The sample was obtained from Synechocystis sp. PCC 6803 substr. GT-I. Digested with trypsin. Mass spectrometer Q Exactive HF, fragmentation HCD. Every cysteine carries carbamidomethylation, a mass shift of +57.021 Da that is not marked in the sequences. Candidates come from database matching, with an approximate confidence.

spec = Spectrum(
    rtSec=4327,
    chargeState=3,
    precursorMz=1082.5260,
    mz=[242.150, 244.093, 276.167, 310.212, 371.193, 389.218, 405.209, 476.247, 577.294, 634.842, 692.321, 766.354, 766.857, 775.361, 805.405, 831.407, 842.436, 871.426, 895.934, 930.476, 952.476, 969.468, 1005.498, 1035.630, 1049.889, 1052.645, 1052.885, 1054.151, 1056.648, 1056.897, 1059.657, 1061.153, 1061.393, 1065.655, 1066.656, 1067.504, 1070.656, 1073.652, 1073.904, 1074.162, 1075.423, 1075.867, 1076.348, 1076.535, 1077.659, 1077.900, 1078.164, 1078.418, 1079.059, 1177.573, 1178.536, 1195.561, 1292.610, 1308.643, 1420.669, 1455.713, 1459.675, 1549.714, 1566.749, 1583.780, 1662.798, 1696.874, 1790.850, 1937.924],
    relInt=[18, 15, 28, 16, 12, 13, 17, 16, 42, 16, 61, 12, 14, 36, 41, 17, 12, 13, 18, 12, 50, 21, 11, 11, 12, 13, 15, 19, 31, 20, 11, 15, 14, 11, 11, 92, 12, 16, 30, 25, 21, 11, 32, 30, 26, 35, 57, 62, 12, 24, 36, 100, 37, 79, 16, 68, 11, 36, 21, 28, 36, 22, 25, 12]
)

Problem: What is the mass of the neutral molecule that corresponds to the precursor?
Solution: 3244.556 Da, which is the difference m/z − 1.00728 multiplied by 3.

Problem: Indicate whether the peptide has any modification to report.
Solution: None to report.

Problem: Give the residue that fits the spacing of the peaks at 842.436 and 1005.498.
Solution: That is a gap of 163.062, so it matches tyrosine (Y) (residue mass 163.063).

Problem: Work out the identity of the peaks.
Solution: 276.17 -> y2 +TR, 405.21 -> y3 +E, 476.25 -> y4 +A, 577.29 -> y5 +T, 692.32 -> y6 +D, 805.41 -> y7 +L, 952.48 -> y8 +F, 1067.50 -> y9 +D, 1195.56 -> y10 +Q, 1308.64 -> y11 +L, 1455.71 -> y12 +F, 1583.78 -> y13 +Q, 1459.68 -> y25(2+), 1566.75 -> y27(2+) +TI, 842.44 -> b8, 1005.50 -> b9 +Y, 1076.54 -> b10 +A, 1292.61 -> b12 +TD, 1420.67 -> b13 +Q, 1549.71 -> b14 +E, 775.36 -> b14(2+), 1662.80 -> b15 +L, 1790.85 -> b16 +Q, 895.93 -> b16(2+), 1937.92 -> b17 +F, 969.47 -> b17(2+), 1178.54 -> y10-17, 310.21 -> b3-18, 766.35 -> b14-18(2+), 242.15 -> internal-LQ, 244.09 -> internal-DQ, 371.19 -> internal-QEL, 389.22 -> internal-LQF, 766.86 -> b14-18(2+) 13C

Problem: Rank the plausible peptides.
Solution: LTIDADGRYATDQELQFLQDFLDTAETR - 99%

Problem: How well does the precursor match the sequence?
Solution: The expected m/z is 1082.5247, making the error +1.2 ppm.

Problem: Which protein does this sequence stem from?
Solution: Slr0149 protein (slr0149, P74448), residues 8 to 35.

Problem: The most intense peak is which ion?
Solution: The ion y10 accounts for m/z 1195.561: the last 10 residues (QDFLDTAETR), charge 1+.

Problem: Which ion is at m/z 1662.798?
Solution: m/z: 1662.798 | Ion: b15 | Description: the first 15 residues (LTIDADGRYATDQEL), charge 1+